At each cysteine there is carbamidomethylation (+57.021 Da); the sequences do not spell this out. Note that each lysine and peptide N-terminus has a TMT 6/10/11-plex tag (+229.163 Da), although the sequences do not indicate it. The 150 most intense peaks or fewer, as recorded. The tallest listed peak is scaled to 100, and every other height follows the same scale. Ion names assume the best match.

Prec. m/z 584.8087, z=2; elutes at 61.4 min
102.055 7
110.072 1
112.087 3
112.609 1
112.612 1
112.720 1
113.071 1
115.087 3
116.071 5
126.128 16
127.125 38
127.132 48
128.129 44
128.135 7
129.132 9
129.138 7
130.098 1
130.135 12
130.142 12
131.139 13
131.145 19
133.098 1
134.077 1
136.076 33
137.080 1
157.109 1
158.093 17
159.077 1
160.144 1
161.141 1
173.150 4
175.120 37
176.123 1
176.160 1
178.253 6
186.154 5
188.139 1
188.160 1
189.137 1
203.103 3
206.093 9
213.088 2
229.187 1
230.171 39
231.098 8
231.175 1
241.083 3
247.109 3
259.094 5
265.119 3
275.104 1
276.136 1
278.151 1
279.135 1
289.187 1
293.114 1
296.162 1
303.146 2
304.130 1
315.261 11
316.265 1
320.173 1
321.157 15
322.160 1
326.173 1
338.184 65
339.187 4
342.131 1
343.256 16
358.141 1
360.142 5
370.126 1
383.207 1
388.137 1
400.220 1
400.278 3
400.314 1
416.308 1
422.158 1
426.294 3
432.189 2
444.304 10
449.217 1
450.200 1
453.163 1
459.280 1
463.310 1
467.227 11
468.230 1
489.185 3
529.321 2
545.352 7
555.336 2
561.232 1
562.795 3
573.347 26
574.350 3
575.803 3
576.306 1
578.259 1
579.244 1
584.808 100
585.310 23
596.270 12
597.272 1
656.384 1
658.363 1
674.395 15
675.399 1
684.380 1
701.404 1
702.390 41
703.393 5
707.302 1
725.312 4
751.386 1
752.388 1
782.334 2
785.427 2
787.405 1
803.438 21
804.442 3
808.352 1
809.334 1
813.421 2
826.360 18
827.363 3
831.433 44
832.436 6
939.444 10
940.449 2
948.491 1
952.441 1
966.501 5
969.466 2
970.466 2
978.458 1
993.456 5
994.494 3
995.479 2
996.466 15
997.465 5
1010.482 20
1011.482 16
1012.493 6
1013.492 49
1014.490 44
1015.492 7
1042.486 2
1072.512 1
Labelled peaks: y1 +R (175.120); y2 +Y (338.184); y3 +E (467.227); y4 +E (596.270); y5 +E (725.312); y6 +T (826.360); b1 +L (343.256); b2 +T (444.304); b3 +E (573.347); b4 +E (702.390); b5 +E (831.433); b6 +Y (994.494); y1-18 (157.109); y1-17 (158.093); y2-18 (320.173); y2-17 (321.157); y3-18 (449.217); y3-17 (450.200); y4-18 (578.259); y4-17 (579.244); y5-18 (707.302); y6-18 (808.352); y6-17 (809.334); b2-18 (426.294); b3-18 (555.336); b4-18 (684.380); b5-18 (813.421); a1 (315.261); a2 (416.308); a3 (545.352); a4 (674.395); a5 (803.438); a6 (966.501); prec-18^2 (575.803); prec^2 (584.808); internal-TE-28 (203.103); internal-TE-18 (213.088); internal-TE (231.098); internal-EE-18 (241.083); internal-EE (259.094); internal-EY-28 (265.119); internal-EY-18 (275.104); internal-EY (293.114); internal-TEE-18 (342.131); internal-TEE (360.142); internal-EEE-18 (370.126); internal-EEE (388.137); internal-EEY (422.158); internal-TEEE (489.185); immonium E (102.055); immonium R-17 (112.087); immonium Y (136.076); cleaved tag (230.171); reporter ion (126.128); reporter ion (127.125); reporter ion (127.132); reporter ion (128.129); reporter ion (128.135); reporter ion (129.132); reporter ion (129.138); reporter ion (130.135); reporter ion (130.142); reporter ion (131.139); reporter ion (131.145); immonium Y+i (137.080); y1+i (176.123); cleaved tag+i (231.175); a1+i (316.265); y2-17+i (322.160); y2+i (339.187); y3+i (468.230); b3+i (574.350); prec-18^2+i (576.306); prec^2+i (585.310); y4+i (597.272); a4+i (675.399); b4+i (703.393); a5+i (804.442); y6+i (827.363); b5+i (832.436)
Top hit: LTEEEYR
Estimated confidence: confident
Could also be: none found
PTMs: only the fixed ones; Mass error: +4.6 ppm; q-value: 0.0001; Species: Desulfitobacterium hafniense; Precursor neutral mass: 1167.603 Da; Order taken from the database: none

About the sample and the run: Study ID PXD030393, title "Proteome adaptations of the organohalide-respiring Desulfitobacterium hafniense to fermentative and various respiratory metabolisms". Organism(s): Desulfitobacterium hafniense DCB-2. Conditions of this sample: strain: DCB-2; material: cells; extract: OFF-Gel peptide fraction; fraction: 01. Protein digestion was performed with trypsin. MS2 spectra: HCD, acquired on Orbitrap Fusion Lumos.